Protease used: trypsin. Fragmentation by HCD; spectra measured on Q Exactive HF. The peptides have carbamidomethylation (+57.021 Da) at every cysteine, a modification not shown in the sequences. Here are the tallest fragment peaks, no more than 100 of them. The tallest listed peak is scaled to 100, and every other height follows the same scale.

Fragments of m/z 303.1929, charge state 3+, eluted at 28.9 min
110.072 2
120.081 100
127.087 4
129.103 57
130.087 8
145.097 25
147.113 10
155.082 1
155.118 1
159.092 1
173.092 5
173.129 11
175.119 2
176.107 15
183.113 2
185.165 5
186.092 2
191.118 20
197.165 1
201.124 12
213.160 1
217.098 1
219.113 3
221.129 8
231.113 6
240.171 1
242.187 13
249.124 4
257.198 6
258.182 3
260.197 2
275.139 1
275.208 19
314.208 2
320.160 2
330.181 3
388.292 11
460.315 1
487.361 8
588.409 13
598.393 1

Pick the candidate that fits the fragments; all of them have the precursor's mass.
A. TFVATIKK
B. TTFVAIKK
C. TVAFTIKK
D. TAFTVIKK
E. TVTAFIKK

D. Ion matches (b and y): 4 for A, 3 for B, 4 for C, 7 for D and 4 for E.

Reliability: 99%
Peak annotations:
mz,ion
120.081,imm. F
129.103,y1-H2O
145.097,a2
191.118,AF-CO internal
275.208,y2
588.409,y5
242.187,IK internal
201.124,TV internal
173.129,TV-CO internal
388.292,y3
147.113,y1
221.129,FT-CO internal
130.087,y1-NH3
487.361,y4
231.113,FT-H2O internal
257.198,y2-H2O
173.092,b2
185.165,VI-CO internal
249.124,FT internal
219.113,AF internal
258.182,y2-NH3
320.160,b3
314.208,TVI internal
183.113,TV-H2O internal
155.082,b2-H2O
213.160,VI internal